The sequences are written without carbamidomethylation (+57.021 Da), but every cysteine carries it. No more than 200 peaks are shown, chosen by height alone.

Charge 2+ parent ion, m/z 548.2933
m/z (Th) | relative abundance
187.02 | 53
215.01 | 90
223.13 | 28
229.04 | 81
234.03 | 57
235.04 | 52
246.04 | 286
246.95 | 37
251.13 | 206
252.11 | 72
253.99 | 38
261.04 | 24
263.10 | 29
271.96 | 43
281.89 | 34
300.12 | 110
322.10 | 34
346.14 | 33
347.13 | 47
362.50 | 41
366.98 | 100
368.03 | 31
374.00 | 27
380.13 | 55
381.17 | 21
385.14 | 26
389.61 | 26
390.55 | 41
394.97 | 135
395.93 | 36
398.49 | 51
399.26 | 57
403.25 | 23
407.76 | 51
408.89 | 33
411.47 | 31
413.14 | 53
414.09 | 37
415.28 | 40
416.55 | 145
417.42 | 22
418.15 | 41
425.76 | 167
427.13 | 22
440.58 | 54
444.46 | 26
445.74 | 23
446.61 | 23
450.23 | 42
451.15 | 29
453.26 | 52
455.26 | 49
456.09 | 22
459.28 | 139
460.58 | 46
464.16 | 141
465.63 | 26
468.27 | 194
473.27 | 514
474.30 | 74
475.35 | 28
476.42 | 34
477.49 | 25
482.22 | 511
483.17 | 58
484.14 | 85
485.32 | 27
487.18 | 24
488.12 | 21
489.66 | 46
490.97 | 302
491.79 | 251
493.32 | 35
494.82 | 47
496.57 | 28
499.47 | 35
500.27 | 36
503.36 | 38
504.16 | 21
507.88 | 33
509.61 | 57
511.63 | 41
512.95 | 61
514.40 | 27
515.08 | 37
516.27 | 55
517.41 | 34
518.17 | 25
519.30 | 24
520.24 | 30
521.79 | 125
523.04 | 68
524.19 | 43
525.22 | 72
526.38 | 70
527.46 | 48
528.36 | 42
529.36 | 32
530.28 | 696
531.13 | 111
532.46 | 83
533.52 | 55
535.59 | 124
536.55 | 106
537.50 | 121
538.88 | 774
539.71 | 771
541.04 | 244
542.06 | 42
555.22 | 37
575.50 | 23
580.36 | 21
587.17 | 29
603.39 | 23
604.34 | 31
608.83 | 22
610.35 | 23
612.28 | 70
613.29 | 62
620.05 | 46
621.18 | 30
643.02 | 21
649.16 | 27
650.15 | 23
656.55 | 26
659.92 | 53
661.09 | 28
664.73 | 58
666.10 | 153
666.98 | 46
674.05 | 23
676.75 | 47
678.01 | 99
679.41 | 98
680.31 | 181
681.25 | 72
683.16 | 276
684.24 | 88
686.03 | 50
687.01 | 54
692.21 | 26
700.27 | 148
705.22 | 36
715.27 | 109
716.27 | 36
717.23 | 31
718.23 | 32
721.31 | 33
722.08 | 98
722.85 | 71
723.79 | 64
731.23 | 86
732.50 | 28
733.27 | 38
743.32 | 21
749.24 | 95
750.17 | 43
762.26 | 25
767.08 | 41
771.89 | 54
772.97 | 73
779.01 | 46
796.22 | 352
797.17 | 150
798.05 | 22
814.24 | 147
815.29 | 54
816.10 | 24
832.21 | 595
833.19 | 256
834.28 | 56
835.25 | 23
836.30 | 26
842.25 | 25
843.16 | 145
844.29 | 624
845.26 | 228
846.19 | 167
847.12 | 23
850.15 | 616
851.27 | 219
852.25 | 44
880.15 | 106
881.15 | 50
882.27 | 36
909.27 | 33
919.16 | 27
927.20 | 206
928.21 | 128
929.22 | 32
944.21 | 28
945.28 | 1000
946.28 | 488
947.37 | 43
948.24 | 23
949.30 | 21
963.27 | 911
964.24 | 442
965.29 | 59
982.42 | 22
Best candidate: EGIIQHATIN, almost certain, 99%
PTMs: none; Molecular formula: C47H78N14O16; Theoretical neutral mass: 1094.5720 Da; Precursor mass error: +0.0 ppm; Backbone bonds with an ion: 7 of 9; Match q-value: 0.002; Measured neutral mass: 1094.572 Da; Residues whose order the peaks leave open: E1-I3
Ions assigned: 246.04 = y2; 300.12 = b3; 394.97 = b4-H2O; 395.93 = b4-H2O iso1; 482.22 = b9(2+); 538.88 = precursor-H2O(2+); 541.04 = b5; 542.06 = b5 iso1; 666.10 = y6-NH3; 666.98 = y6-NH3 iso1; 678.01 = b6; 683.16 = y6; 684.24 = y6 iso1; 731.23 = b7-H2O; 749.24 = b7; 750.17 = b7 iso1; 796.22 = y7; 797.17 = y7 iso1; 832.21 = b8-H2O; 850.15 = b8; 851.27 = b8 iso1; 945.28 = b9-H2O; 946.28 = b9-H2O iso1; 963.27 = b9; 964.24 = b9 iso1

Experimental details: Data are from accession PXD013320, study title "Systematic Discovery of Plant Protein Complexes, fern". The sample is from Ceratopteris richardii. Experimental condition: run type: fraction series; material: frond extract; extract: native extract, size exclusion chromatography. Proteolysis was carried out with trypsin. These spectra were measured on Orbitrap Fusion. The fragment scans are low resolution (about ±0.5 m/z).